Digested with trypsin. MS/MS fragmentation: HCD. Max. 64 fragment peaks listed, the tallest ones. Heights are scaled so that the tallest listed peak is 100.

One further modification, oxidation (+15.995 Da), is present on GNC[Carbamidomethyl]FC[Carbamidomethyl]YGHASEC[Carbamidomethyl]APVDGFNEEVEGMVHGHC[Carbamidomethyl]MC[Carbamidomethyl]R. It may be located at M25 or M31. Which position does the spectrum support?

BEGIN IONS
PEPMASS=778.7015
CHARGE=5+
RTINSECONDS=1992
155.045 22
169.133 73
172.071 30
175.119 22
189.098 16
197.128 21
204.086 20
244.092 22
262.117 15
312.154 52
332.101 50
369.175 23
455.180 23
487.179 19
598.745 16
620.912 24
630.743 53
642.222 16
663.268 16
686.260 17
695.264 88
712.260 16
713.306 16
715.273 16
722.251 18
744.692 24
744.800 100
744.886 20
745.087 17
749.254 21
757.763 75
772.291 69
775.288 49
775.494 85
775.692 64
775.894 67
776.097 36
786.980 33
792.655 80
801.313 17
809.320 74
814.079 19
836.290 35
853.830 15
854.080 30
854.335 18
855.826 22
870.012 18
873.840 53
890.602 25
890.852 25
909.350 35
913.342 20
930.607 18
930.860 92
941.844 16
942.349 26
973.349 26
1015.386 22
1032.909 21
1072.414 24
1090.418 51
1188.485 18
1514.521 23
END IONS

With the modification at M31, the peptide reads GNC[Carbamidomethyl]FC[Carbamidomethyl]YGHASEC[Carbamidomethyl]APVDGFNEEVEGMVHGHC[Carbamidomethyl]M[Oxidation]C[Carbamidomethyl]R. Agreement with y7++ at 487.179, y6 at 836.290 and y7 at 973.349 is found for M31 but not for M25.

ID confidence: very high
Peak assignments: 175.12 y1 +R, 642.22 y4 +C[Carbamidomethyl]M[Oxidation]C[Carbamidomethyl], 836.29 y6 +GH, 973.35 y7 +H, 487.18 y7++, 1072.41 y8 +V, 630.74 y10++ +GM, 695.26 y11++ +E, 744.80 y12++ +V, 809.32 y13++ +E, 873.84 y14++ +E, 930.86 y15++ +N, 620.91 y15+++, 1032.91 y17++ +GF, 1090.42 y18++ +D, 1188.49 y20++ +PV, 792.66 y20+++, 172.07 b2 +GN, 332.10 b3 +C[Carbamidomethyl], 722.25 b12++, 1514.52 b13 +A, 757.76 b13++, 855.83 b15++ +PV, 913.34 b16++ +D, 941.84 b17++ +G, 1015.39 b18++ +F, 715.27 y5-CH4SO, 772.29 y6-CH4SO, 909.35 y7-CH4SO, 455.18 y7-CH4SO++, 598.75 y10-CH4SO++, 663.27 y11-CH4SO++, 686.26 y11-H2O++, 155.05 b2-NH3, 749.25 b13-NH3++, 775.29 precursor-NH3^5, 169.13 internal PV-CO, 197.13 internal PV, 244.09 internal NE, 262.12 internal FN, 312.15 internal PVD, 369.18 internal PVDG, 775.49 precursor-NH3^5 iso1, 775.69 precursor-NH3^5 iso2, 775.89 precursor-NH3^5 iso3, 942.35 b17++ iso1